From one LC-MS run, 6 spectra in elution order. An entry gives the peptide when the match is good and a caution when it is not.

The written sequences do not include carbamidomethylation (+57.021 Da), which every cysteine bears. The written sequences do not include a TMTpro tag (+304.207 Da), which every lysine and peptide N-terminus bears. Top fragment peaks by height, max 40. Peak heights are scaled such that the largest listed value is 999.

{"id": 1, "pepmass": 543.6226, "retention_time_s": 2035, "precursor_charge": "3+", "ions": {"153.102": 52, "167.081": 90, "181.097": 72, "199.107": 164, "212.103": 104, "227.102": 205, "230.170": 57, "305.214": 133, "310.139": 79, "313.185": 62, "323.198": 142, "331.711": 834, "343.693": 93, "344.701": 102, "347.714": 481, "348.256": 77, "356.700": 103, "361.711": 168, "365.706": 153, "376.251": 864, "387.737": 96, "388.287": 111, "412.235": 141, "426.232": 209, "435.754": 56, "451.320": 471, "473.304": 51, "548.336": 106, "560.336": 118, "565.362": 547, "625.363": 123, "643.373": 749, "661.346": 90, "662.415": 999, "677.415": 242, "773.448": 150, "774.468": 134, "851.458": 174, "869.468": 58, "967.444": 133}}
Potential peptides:
1. APST(ph)PEPNK, 95%
Monoisotopic mass: 1627.8468 Da | Mass error: -0.5 ppm
Peak assignments:
m/z 451.320: y(1) +K
m/z 565.362: y(2) +N
m/z 662.415: y(3) +P
m/z 331.711: y(3)²⁺
m/z 376.251: b(1) +A
m/z 473.304: b(2) +P
m/z 560.336: b(3) +S
m/z 967.444: b(6) +T(ph)PE
m/z 548.336: y(2)-NH3
m/z 323.198: y(3)-NH3²⁺
m/z 773.448: y(4)-H2O
m/z 435.754: y(5)-H2O²⁺
m/z 643.373: b(4)-H3PO4
m/z 869.468: b(6)-H3PO4
m/z 348.256: a(1)
m/z 199.107: internal-PE-CO
m/z 212.103: internal-PN
m/z 227.102: internal-PE
m/z 305.214: intact tag

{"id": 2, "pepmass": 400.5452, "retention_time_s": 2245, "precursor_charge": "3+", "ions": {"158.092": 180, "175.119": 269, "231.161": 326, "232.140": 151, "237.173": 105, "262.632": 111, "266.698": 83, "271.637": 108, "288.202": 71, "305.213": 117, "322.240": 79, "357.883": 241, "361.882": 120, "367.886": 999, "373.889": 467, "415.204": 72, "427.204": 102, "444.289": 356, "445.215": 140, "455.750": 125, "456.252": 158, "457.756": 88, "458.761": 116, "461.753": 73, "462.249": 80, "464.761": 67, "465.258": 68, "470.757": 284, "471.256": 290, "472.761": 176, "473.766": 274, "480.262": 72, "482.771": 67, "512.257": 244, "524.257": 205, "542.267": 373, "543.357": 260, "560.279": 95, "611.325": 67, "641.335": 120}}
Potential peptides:
1. RVPGSS(ph)GR, 75%
2. RVPGS(ph)SGR, 20%
Peak assignments, assuming the first:
m/z 175.119: y(1) +R
m/z 232.140: y(2) +G
m/z 231.161: b(1)²⁺ +R
m/z 158.092: y(1)-NH3
m/z 445.215: y(5)-H3PO4
m/z 542.267: y(6)-H3PO4
m/z 271.637: y(6)-H3PO4²⁺
m/z 641.335: y(7)-H3PO4
m/z 543.357: b(2)-NH3
m/z 367.886: precursor-H3PO4³⁺
m/z 305.213: intact tag

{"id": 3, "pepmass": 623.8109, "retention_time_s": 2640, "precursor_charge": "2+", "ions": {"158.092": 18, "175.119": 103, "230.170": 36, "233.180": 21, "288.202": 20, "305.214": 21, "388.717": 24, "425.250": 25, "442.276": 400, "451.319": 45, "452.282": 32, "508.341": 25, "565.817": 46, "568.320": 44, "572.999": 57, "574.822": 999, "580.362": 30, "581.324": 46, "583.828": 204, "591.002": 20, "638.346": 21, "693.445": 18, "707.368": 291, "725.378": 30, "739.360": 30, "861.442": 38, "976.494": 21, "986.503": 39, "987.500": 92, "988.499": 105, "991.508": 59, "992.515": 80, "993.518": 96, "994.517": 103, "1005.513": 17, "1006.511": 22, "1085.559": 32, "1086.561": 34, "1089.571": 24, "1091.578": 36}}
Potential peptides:
1. FEGS(ph)PGLR, 99%
Monoisotopic mass: 1245.6079 Da | Mass error: -0.6 ppm
Peak assignments:
m/z 175.119: y(1) +R
m/z 288.202: y(2) +L
m/z 442.276: y(4) +PG
m/z 452.282: b(1) +F
m/z 581.324: b(2) +E
m/z 638.346: b(3) +G
m/z 158.092: y(1)-NH3
m/z 425.250: y(4)-NH3
m/z 568.320: y(6)-H3PO4
m/z 707.368: b(4)-H3PO4
m/z 861.442: b(6)-H3PO4
m/z 574.822: precursor-H3PO4²⁺
m/z 305.214: intact tag

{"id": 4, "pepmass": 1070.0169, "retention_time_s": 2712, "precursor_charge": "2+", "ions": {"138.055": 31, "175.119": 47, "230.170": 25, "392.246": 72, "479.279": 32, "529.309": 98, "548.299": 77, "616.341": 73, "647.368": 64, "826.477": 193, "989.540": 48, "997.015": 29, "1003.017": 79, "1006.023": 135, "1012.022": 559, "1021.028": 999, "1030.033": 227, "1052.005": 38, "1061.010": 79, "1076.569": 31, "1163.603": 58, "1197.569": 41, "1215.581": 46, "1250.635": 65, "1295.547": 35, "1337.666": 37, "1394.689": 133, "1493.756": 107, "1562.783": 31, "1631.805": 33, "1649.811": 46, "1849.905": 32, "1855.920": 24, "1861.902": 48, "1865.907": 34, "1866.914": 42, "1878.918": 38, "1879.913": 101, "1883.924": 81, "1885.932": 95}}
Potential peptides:
1. SSS(ph)VGSSSSYPISPAVSR, 98%
Monoisotopic mass: 2138.0217 Da | Mass error: -1.2 ppm
Peak assignments:
m/z 175.119: y(1) +R
m/z 529.309: y(5)
m/z 616.341: y(6) +S
m/z 826.477: y(8) +PI
m/z 989.540: y(9) +Y
m/z 1076.569: y(10) +S
m/z 1163.603: y(11) +S
m/z 1250.635: y(12) +S
m/z 1337.666: y(13) +S
m/z 1394.689: y(14) +G
m/z 1493.756: y(15) +V
m/z 392.246: b(1) +S
m/z 479.279: b(2) +S
m/z 1562.783: y(16)-H3PO4
m/z 1649.811: y(17)-H3PO4
m/z 548.299: b(3)-H3PO4
m/z 647.368: b(4)-H3PO4
m/z 1215.581: b(10)-H3PO4
m/z 1295.547: b(10)-H2O
m/z 1021.028: precursor-H3PO4²⁺
m/z 1061.010: precursor-H2O²⁺

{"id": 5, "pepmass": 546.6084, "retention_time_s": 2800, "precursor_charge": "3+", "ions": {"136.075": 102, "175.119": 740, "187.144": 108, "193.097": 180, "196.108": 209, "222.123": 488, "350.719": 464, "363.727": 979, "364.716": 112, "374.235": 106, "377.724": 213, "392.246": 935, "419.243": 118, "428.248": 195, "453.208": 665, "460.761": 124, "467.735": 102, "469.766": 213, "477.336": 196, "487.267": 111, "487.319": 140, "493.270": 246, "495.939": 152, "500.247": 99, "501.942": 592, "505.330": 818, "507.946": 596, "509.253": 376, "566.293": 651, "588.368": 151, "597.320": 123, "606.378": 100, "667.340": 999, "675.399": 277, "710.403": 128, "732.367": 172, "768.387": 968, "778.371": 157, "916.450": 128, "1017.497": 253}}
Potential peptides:
1. SITS(ph)PTTLYDR, 98%
Monoisotopic mass: 1636.8034 Da | Mass error: -0.0 ppm
Peak assignments:
m/z 175.119: y(1) +R
m/z 453.208: y(3) +YD
m/z 566.293: y(4) +L
m/z 667.340: y(5) +T
m/z 768.387: y(6) +T
m/z 392.246: b(1) +S
m/z 505.330: b(2) +I
m/z 606.378: b(3) +T
m/z 467.735: y(8)-H3PO4²⁺
m/z 487.319: b(2)-H2O
m/z 588.368: b(3)-H2O
m/z 675.399: b(4)-H3PO4
m/z 477.336: a(2)
m/z 136.075: immonium Y

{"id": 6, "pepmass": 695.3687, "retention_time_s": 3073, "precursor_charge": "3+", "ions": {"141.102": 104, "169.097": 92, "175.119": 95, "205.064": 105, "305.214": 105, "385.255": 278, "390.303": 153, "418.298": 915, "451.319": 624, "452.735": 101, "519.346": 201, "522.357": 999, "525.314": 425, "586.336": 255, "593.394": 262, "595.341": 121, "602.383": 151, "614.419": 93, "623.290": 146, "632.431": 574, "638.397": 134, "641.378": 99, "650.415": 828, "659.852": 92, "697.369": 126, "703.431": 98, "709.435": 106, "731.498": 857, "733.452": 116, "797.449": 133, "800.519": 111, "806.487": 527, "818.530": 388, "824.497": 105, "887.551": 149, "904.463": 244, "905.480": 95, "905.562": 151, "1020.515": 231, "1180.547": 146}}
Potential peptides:
1. ITLVSSGS(ph)GTM(ox)GAAK, 65%
2. ITLVSSGSGT(ph)M(ox)GAAK, 30%
Peak assignments, assuming the first:
m/z 451.319: y(1) +K
m/z 522.357: y(2) +A
m/z 593.394: y(3) +A
m/z 650.415: y(4) +G
m/z 797.449: y(5) +M(ox)
m/z 418.298: b(1) +I
m/z 519.346: b(2) +T
m/z 632.431: b(3) +L
m/z 731.498: b(4) +V
m/z 818.530: b(5) +S
m/z 905.562: b(6) +S
m/z 733.452: y(5)-CH4SO
m/z 614.419: b(3)-H2O
m/z 800.519: b(5)-H2O
m/z 887.551: b(6)-H2O
m/z 390.303: a(1)
m/z 205.064: internal-M(ox)G
m/z 305.214: intact tag

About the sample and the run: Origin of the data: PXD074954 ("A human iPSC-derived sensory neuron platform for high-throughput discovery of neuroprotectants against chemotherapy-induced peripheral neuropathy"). The sample analysed here came from Homo sapiens. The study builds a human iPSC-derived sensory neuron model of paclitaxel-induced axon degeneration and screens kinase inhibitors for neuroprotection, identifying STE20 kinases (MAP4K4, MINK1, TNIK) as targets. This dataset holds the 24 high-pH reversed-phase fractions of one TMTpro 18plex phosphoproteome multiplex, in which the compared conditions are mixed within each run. The peptides come from proteins digested with trypsin. The instrument was Orbitrap Ascend, and the fragmentation method was HCD.